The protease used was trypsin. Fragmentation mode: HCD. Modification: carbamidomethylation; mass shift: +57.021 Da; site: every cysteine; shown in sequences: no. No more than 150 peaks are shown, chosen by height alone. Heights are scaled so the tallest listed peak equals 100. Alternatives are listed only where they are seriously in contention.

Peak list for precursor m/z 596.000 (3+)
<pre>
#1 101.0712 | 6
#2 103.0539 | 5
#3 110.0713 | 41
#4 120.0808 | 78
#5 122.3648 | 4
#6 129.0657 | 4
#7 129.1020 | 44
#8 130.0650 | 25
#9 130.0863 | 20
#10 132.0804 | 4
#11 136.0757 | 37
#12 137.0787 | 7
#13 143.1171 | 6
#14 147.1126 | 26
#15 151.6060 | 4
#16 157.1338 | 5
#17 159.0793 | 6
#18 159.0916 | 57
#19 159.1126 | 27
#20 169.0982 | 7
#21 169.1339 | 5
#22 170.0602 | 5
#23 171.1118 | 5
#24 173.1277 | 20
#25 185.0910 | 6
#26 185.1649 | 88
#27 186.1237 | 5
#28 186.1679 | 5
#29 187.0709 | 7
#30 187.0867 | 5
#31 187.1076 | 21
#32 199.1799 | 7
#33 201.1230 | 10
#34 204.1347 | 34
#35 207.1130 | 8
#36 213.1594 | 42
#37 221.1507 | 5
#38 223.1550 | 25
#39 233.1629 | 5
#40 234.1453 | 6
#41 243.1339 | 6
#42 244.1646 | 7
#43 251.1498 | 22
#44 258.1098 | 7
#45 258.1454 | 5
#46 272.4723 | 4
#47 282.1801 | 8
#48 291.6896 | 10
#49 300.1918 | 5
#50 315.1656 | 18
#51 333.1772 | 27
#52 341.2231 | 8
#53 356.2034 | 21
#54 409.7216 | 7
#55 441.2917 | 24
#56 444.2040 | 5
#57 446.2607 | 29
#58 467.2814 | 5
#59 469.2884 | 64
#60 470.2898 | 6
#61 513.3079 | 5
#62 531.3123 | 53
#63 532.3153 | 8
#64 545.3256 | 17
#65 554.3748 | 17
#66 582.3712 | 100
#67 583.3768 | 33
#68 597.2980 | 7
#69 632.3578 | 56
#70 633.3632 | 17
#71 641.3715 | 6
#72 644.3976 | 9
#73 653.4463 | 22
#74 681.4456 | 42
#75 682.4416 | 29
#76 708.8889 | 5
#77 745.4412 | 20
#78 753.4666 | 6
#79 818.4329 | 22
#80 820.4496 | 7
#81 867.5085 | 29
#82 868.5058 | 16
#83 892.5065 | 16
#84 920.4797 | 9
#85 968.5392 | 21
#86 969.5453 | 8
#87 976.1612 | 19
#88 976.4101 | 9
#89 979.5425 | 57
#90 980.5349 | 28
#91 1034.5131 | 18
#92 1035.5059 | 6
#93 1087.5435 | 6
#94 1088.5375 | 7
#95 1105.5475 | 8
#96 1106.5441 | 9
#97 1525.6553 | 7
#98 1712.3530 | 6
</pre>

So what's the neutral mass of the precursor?
Taking the proton mass 1.00728 off the m/z and then multiplying by 3 gives 1784.978 Da.

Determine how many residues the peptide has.
Length: 16 residues.

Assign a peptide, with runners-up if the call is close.
1. RAQILVADTWSVLEGK (confident)

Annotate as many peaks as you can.
imm Q 101.0712; y1-H2O 129.1020; y1-NH3 130.0863; VA-CO internal 143.1171; y1 147.1126; imm W 159.0916; VA internal 171.1118; LV-CO internal 185.1649; y2-H2O 186.1237; LV-CO internal+i 186.1679; AD internal 187.0709; y2-NH3 187.1076; y2 204.1347; LV internal 213.1594; LE internal 243.1339; SVL-H2O internal 282.1801; b5²⁺ 291.6896; SVL internal 300.1918; y3-H2O 315.1656; y3 333.1772; b6²⁺ 341.2231; b3 356.2034; y7²⁺ 409.7216; a4 441.2917; y4 446.2607; b4 469.2884; b4+i 470.2898; y5 545.3256; a5 554.3748; b5 582.3712; b5+i 583.3768; y6 632.3578; y6+i 633.3632; a6 653.4463; b6 681.4456; y7 818.4329; b15²⁺ 820.4496; b8 867.5085; b8+i 868.5058; b9 968.5392; b9+i 969.5453; y9 1034.5131; y10-H2O 1087.5435; y10-NH3 1088.5375; y10 1105.5475; y10+i 1106.5441